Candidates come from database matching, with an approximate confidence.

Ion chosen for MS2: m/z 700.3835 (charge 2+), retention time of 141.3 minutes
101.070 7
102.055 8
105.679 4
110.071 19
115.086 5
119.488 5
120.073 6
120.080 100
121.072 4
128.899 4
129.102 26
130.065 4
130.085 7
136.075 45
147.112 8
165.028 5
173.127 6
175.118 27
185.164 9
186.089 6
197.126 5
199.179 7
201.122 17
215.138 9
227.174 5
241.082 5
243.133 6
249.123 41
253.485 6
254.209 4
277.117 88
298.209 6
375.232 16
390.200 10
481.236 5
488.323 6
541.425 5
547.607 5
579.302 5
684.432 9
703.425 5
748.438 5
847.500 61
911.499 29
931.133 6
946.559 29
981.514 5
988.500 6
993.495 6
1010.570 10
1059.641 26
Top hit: FEIVYM[Oxidation]LLSLR
P(correct): 0.99
Modifications: oxidation on M6
Calculated mass: 1398.7581 Da
Cleavages seen: 7 of 10
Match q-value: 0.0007
Protein match: NADH dehydrogenase [ubiquinone] iron-sulfur protein 3, mitochondrial (MEDL_313, A0A8S3PMQ7)
Location: 127-137
Measured neutral mass: 1398.752 Da
Order not fixed by the main ion series: F1-E2, M6-L7, S9-L10
Fragment ions:
101.070 7 ?
102.055 8 immonium E
105.679 4 ?
110.071 19 ?
115.086 5 ?
119.488 5 ?
120.073 6 ?
120.080 100 immonium F
121.072 4 ?
128.899 4 ?
129.102 26 ?
130.065 4 ?
130.085 7 ?
136.075 45 immonium Y
147.112 8 ?
165.028 5 ?
173.127 6 internal-LS-CO
175.118 27 y1
185.164 9 ?
186.089 6 ?
197.126 5 ?
199.179 7 internal-LL-CO
201.122 17 internal-LS
215.138 9 internal-EI-CO
227.174 5 internal-LL
241.082 5 ?
243.133 6 internal-EI
249.123 41 a2
253.485 6 ?
254.209 4 ?
277.117 88 b2
298.209 6 ?
375.232 16 y3
390.200 10 b3
481.236 5 ?
488.323 6 y4
541.425 5 ?
547.607 5 ?
579.302 5 ?
684.432 9 ?
703.425 5 ?
748.438 5 y6
847.500 61 y7-CH4SO
911.499 29 y7
931.133 6 ?
946.559 29 ?
981.514 5 ?
988.500 6 ?
993.495 6 ?
1010.570 10 y8
1059.641 26 ?

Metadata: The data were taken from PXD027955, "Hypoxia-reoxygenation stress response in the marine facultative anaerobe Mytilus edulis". Sample origin: Mytilus edulis. Experimental condition: material: digestive gland mitochondria; extract: phosphoprotein enrichment; treatment: normoxic control. The peptides come from proteins digested with trypsin. The spectra were recorded on Q Exactive.